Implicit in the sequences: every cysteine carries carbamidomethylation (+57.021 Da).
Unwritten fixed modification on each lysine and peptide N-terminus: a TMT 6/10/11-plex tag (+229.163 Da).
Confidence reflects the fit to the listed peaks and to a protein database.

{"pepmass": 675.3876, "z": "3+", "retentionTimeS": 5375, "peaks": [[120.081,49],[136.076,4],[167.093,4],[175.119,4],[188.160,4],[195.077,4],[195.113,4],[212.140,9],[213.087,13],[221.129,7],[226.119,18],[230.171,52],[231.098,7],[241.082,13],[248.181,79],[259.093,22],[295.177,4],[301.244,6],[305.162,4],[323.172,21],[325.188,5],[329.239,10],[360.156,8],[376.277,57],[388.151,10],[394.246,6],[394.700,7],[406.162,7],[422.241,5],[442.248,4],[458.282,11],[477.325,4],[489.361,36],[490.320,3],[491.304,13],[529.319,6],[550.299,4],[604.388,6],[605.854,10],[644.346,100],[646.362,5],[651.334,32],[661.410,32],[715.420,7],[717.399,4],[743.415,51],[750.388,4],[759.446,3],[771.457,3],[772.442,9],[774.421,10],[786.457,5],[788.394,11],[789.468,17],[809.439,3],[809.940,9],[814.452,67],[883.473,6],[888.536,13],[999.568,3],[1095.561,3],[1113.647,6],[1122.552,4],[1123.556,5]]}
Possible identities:
- VEADVAPPQVQGDLK	0.99
Chemical formula: C84[13C]8H152N20[15N]2O28; Protein match: AHNAK nucleoprotein 2 (Ahnak2, A0A7N9VR94); Observed mass: 2023.141 Da
Annotation:
int. PP: 195.11
int. PQ: 226.12
tag ion: 230.17
a1: 301.24
int. PPQ: 323.17
int. PQV: 325.19
b1: 329.24
y1: 376.28
int. PPQV: 422.24
b2: 458.28
y2: 489.36
b3: 529.32
int. PPQVQ: 550.30
y3: 604.39
y9 2+: 605.85
b4: 644.35
y4: 661.41
a5: 715.42
b5: 743.42
y5-H2O: 771.46
y5-NH3: 772.44
a6: 786.46
y5: 789.47
b6: 814.45
y6: 888.54
y7-NH3: 999.57
y8: 1113.65

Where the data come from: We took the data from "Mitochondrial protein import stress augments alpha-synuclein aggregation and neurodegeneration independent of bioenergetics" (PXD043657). This one is from Mus musculus. The sample: material: spinal cord, Triton X-100 insoluble fraction; extract: 0.5% Triton X-100 insoluble fraction. Digestion of the proteins employed trypsin. MS/MS acquired on Orbitrap Fusion Lumos.